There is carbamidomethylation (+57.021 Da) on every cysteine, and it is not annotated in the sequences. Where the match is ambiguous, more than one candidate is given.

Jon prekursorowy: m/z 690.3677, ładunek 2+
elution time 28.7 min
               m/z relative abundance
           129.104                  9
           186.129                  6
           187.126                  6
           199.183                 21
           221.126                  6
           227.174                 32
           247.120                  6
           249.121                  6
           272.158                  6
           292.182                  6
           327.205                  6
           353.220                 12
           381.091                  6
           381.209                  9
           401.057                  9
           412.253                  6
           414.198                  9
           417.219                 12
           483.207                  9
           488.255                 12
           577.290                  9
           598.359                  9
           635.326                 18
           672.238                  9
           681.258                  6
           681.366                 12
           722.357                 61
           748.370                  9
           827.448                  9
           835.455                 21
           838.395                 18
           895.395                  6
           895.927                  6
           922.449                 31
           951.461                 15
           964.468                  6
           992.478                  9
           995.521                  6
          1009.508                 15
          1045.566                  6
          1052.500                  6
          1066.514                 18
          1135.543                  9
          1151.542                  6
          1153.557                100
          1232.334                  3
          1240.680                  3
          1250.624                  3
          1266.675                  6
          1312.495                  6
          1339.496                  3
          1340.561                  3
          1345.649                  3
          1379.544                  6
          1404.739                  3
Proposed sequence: ILSGSSISFAGANR (confidence 99%)
Elemental formula: C59H98N18O20
Calculated monoisotopic mass: 1378.7205 Da
Bonds covered: 8 of 13
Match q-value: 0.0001
Order not fixed by the main ion series: G11-R14
Peak annotations:
199.183: a2
227.174: b2
353.220: b4-H2O
417.219: y4
488.255: y5
577.290: y12++
635.326: y6
681.366: parent-H2O++
722.357: y7
835.455: y8
992.478: y10-NH3
1009.508: y10
1066.514: y11
1135.543: y12-H2O
1153.557: y12

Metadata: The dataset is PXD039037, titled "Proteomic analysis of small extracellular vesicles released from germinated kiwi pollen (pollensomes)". Organism(s): Actinidia chinensis. Recorded for this sample: material: extracellular vesicles from pollen; treatment: germinated pollen; medium: germination medium (10% sucrose, boric acid, calcium nitrate). Protein cleavage by trypsin. Instrument used: TripleTOF 6600.